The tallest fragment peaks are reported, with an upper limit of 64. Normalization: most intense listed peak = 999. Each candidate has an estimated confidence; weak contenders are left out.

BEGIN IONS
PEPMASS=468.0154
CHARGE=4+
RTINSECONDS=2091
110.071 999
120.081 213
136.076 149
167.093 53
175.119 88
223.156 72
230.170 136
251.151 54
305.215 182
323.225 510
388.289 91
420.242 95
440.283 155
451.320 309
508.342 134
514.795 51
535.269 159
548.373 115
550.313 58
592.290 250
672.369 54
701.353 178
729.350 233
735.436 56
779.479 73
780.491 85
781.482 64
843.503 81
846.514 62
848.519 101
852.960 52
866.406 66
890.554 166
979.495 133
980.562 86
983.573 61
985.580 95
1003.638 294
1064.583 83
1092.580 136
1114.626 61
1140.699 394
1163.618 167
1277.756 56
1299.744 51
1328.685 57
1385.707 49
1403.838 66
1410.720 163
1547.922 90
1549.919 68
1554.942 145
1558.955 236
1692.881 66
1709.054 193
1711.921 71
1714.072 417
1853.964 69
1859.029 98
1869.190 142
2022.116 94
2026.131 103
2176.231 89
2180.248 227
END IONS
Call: [+304.2071]-DDGHHIWRPK[+304.2071] (confidence 99%)
Molecular formula: C72[13C]14H131N21[15N]4O21 | Backbone bonds with an ion: 8 of 9 | Stretches of unproven order: W7-R8
Peak identities:
imm. H: 110.071
y6: 1140.699
y1: 451.320
y5: 1003.638
b3: 592.290
b4: 729.350
whole tag: 305.215
b9-NH3^2: 701.353
y4: 890.554
b2: 535.269
b6: 979.495
y2: 548.373
b1: 420.242
b5: 866.406
y7: 1277.756

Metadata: Sampled organism(s): Rattus norvegicus. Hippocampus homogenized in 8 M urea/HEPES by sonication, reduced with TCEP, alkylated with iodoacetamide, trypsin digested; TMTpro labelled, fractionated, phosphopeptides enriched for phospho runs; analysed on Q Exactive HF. The protease here was trypsin. Mass spectrometer: Q Exactive HF.